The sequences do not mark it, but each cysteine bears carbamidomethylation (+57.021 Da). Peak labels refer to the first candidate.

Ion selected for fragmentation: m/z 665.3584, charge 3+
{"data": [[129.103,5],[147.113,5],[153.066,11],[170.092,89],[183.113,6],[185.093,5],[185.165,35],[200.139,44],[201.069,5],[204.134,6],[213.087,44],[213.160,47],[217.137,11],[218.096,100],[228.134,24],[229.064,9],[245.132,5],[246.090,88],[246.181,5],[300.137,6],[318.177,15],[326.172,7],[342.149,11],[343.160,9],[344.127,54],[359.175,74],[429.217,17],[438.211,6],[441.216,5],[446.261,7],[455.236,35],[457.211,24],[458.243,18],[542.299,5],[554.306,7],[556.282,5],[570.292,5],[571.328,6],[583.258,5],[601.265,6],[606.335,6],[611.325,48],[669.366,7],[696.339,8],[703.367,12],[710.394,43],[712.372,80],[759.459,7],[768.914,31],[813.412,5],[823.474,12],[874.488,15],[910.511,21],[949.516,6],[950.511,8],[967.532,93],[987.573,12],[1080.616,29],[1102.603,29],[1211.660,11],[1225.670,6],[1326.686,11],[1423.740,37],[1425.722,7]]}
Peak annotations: 147.11 = y1; 204.13 = y2; 318.18 = y3; 455.24 = y4; 554.31 = y5; 611.33 = y6; 710.39 = y7; 1326.69 = y13; 1423.74 = y14; 712.37 = y14^2; 246.09 = b2; 359.18 = b3; 571.33 = b5; 129.10 = y1-18; 438.21 = y4-17; 703.37 = y14-18^2; 229.06 = b2-17; 342.15 = b3-17; 218.10 = a2; 185.17 = IV-28 internal; 213.16 = IV internal; 217.14 = MI-28 internal; 245.13 = MI internal; 326.17 = VPE internal; 457.21 = VPEM internal
Match: NMIIVPEMIGSVVGVHNGK [possible, 55%]; else NMIVIPEMIGSVVGVHNGK [possible, 40%]
The order of two neighbouring residues is in doubt.
Measured neutral mass: 1993.053 Da
Looks chimeric with: NLDLDSIIAEVK (2+), giving 228.13 = b2; 246.18 = y2; 343.16 = b3; 446.26 = y4; 759.46 = y7; 874.49 = y8; 987.57 = y9; 1102.60 = y10

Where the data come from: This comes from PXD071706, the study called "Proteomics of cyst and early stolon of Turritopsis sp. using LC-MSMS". Sample conditions: organism: Turritopsis sp; material: cyst; treatment: mechanical injury. Proteins were cut into peptides with trypsin. Precursors were fragmented using HCD; instrument: LTQ Orbitrap.